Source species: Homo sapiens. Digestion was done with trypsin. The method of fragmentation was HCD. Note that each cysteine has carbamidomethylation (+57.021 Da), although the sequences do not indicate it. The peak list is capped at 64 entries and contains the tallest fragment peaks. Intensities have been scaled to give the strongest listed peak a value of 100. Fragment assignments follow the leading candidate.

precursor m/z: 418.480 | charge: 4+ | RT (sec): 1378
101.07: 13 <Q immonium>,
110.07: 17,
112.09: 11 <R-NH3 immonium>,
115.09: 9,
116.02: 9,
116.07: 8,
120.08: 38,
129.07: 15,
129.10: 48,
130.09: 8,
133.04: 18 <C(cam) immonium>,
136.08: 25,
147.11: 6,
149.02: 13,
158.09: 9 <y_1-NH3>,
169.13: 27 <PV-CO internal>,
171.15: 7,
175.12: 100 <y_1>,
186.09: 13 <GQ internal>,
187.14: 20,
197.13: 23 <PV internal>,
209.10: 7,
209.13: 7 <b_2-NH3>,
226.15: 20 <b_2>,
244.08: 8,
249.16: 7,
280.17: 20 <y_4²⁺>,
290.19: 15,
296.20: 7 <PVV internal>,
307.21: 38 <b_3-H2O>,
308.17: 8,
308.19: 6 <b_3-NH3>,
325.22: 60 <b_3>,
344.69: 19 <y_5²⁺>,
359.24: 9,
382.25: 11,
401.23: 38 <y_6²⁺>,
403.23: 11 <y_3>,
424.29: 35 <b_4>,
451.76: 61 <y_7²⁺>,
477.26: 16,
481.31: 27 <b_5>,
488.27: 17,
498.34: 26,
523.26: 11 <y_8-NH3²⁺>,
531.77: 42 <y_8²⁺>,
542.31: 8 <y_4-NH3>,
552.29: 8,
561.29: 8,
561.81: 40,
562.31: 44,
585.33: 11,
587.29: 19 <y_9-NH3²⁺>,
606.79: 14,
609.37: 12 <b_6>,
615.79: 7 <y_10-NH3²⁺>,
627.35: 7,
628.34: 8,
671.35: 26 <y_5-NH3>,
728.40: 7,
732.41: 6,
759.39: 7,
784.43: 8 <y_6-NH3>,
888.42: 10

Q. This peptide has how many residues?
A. Residues: 14.

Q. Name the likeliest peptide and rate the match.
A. KPVVGQCTIERLDR, almost certain, 99%

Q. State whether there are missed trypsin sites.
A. 1, namely after R11.

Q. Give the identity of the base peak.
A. The signal at m/z 175.12 is annotated y_1: the last residue (R), charge 1+.

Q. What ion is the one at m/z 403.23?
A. The ion observed at m/z 403.23 is y_3. It represents the last 3 residues (LDR), charge 1+.

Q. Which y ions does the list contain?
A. y1, y3, y4, y5, y6, y7 and y8.